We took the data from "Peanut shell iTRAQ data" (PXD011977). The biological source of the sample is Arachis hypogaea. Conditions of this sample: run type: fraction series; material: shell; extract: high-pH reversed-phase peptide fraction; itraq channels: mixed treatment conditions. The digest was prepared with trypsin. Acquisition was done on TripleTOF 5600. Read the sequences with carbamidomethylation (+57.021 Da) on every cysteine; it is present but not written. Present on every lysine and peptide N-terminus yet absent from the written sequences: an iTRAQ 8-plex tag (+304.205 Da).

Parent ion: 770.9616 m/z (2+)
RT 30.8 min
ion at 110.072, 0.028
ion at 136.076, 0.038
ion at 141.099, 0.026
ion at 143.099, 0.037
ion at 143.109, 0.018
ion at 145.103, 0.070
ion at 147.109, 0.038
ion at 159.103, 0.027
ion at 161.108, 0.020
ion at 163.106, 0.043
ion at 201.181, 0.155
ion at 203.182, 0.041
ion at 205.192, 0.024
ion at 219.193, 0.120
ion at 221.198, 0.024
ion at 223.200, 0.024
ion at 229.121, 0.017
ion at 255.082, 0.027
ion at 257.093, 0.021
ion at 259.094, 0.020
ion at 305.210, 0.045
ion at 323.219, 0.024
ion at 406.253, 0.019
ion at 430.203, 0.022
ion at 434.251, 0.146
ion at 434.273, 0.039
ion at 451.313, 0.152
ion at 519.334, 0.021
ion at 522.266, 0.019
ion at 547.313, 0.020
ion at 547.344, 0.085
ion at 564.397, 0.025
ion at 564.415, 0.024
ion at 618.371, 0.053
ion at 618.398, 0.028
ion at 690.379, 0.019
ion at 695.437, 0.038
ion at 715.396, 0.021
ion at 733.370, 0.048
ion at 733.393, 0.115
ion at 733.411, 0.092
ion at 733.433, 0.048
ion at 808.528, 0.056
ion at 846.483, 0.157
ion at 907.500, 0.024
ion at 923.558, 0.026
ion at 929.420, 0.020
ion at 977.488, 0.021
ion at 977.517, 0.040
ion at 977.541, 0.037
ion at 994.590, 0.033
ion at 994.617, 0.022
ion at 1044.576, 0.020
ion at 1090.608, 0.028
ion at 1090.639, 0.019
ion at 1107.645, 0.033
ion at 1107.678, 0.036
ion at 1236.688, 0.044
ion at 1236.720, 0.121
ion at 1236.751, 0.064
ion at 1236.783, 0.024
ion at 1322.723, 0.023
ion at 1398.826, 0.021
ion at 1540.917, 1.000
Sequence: EIADIMLK (0.99)
Modifications: only the fixed ones
Formula: C55[13C]14H121N15[15N]2O19S
Monoisotopic mass: 1539.9156 Da
Mass error: -4.5 ppm
Matched intensity: 55%
Stretches of unproven order: none
Explained peaks: 305.210 [whole tag] | 406.253 [a1] | 434.251 [b1] | 451.313 [y1] | 547.344 [b2] | 564.397 [y2] | 618.371 [b3] | 695.437 [y3] | 715.396 [b4-H2O] | 733.411 [b4] | 808.528 [y4] | 846.483 [b5] | 923.558 [y5] | 977.517 [b6] | 994.590 [y6] | 1090.608 [b7] | 1090.639 [y7-NH3] | 1107.678 [y7] | 1540.917 [p]